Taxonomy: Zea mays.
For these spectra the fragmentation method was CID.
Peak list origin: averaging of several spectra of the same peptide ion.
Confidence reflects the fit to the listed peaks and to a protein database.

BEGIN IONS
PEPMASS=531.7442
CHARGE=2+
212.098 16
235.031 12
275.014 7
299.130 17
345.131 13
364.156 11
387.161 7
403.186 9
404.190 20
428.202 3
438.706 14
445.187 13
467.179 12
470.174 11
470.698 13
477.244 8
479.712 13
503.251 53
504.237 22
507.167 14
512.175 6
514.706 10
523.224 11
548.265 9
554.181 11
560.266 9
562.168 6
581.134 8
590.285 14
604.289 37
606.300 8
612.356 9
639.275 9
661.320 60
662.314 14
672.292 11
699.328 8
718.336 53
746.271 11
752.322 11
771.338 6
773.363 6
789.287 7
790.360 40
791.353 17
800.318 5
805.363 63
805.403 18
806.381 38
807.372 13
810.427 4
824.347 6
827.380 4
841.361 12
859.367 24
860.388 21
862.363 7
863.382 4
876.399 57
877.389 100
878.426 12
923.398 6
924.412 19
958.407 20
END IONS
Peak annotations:
mz,ion
404.19,y3 +NDR
503.25,y4 +V
604.29,y5 +T
718.34,y6 +N
805.36,y7 +S
403.19,y7++
876.40,y8 +A
438.71,y8++
345.13,b4
387.16,y3-NH3
859.37,y8-NH3
523.22,prec-NH3++
Peptide candidates: {"GEASNTVNDR": 0.99}
Mods: none
Molecular formula: C40H67N15O19
Intensity explained: 32%